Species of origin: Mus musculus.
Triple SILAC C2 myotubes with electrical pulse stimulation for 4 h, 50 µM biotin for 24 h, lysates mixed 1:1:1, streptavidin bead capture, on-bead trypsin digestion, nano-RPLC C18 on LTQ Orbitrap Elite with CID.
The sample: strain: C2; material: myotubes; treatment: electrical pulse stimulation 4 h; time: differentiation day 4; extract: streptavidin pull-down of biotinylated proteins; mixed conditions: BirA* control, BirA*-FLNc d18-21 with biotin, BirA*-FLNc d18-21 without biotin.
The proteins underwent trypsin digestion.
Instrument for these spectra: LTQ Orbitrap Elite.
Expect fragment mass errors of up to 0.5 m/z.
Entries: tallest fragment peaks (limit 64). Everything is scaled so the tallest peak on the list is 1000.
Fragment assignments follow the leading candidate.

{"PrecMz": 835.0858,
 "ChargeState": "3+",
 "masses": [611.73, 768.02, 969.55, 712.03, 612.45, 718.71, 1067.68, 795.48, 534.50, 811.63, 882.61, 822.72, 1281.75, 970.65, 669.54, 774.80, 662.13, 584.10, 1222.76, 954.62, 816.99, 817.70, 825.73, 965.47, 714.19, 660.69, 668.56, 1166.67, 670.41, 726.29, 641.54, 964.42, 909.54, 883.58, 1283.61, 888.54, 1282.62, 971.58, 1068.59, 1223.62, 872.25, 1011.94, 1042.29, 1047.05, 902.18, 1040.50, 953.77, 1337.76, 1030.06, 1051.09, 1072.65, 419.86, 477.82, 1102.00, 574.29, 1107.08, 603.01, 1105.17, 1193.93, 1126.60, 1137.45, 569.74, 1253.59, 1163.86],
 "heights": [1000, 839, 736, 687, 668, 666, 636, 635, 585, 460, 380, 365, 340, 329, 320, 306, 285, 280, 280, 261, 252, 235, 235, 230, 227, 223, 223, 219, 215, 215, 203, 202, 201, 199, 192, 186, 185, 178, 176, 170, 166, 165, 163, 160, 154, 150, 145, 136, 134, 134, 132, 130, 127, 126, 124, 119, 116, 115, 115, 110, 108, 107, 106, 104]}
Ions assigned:
m/z 795.48: y7
m/z 882.61: y8 +S
m/z 969.55: y9 +S
m/z 1222.76: y12 +PGV
m/z 611.73: y12^2
m/z 1337.76: y13 +D
m/z 669.54: y13^2
m/z 954.62: b8
m/z 477.82: b8^2
m/z 1067.68: b9 +L
m/z 534.50: b9^2
m/z 1166.67: b10 +V
m/z 584.10: b10^2
m/z 1281.75: b11 +D
m/z 641.54: b11^2
m/z 718.71: b13^2 +PG
m/z 768.02: b14^2 +V
m/z 811.63: b15^2 +S
m/z 883.58: y8 iso1
m/z 970.65: y9 iso1
m/z 1223.62: y12 iso1
m/z 1282.62: b11 iso1
Suggested sequence: TAR[Label:13C(6)15N(4)]DEEIELVDPGVSSPEAEALR[Label:13C(6)15N(4)] (very strong, 99%)
Modifications: a heavy SILAC label on R3 and a heavy SILAC label on R23 | Error: +0.1 ppm | Matched intensity: 52% | Backbone bonds with an ion: 8 of 22 | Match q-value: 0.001 | Protein: EH domain-binding protein 1-like protein 1 (Ehbp1l1, Q99MS7) | Position in protein: 1026-1048 | Organism: Mus musculus